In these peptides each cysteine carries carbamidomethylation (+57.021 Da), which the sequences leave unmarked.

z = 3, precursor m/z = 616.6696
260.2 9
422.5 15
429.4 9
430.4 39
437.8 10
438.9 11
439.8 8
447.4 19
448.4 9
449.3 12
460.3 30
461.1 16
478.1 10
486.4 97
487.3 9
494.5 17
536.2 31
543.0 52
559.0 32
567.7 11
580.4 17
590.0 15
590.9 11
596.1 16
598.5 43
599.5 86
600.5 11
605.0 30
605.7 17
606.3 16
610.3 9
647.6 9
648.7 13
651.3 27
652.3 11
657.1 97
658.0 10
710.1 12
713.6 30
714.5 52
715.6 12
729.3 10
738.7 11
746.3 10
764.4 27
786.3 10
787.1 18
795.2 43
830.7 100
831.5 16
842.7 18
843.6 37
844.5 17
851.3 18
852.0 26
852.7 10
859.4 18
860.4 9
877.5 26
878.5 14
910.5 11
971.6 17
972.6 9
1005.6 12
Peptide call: GMSFLDLIQEGNLGLIK
Estimated confidence: almost certain
Modifications: none; Formula: C83H138N20O25S; Monoisotopic mass: 1846.9863 Da; Precursor mass error: +0.4 ppm; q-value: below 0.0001; Taxon: Eubacterium limosum
Matched peaks:
m/z 260.2: y2
m/z 714.5: y7
m/z 843.6: y8
m/z 422.5: y8²⁺
m/z 971.6: y9
m/z 486.4: y9²⁺
m/z 543.0: y10²⁺
m/z 599.5: y11²⁺
m/z 657.1: y12²⁺
m/z 713.6: y13²⁺
m/z 787.1: y14²⁺
m/z 830.7: y15²⁺
m/z 536.2: b5
m/z 651.3: b6
m/z 764.4: b7
m/z 877.5: b8
m/z 1005.6: b9
m/z 567.7: b10²⁺
m/z 710.1: b13²⁺
m/z 738.7: b14²⁺
m/z 795.2: b15²⁺
m/z 746.3: b7-H2O
m/z 859.4: b8-H2O
m/z 559.0: b10-H2O²⁺
m/z 842.7: b16-H2O²⁺
m/z 430.4: y4 or b8-H2O²⁺
m/z 652.3: b6 isotope
m/z 715.6: y7 isotope
m/z 844.5: y8 isotope
m/z 860.4: b8-H2O isotope
m/z 878.5: b8 isotope
m/z 972.6: y9 isotope

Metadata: The origin of the sample is Eubacterium limosum. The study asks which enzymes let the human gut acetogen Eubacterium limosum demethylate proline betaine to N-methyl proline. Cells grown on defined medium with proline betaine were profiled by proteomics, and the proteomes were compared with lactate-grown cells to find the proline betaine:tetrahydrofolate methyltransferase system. Anaerobic cultures harvested at OD600 0.45; cryogrinding, RIPA and urea/thiourea lysis, TCA precipitation, trypsin digestion; 2D LC (high-pH C18, 8 fractions, then low-pH C18) on Orbitrap Fusion with CID/ETD ion-trap MS2. Experimental condition: strain: ATCC 8486; material: cells; medium: defined medium with 50 mM proline betaine; treatment: growth substrate proline betaine. Enzyme used for proteolysis: trypsin. The instrument in this experiment was Orbitrap Fusion. MS2 resolution: low (0.5 m/z tolerance).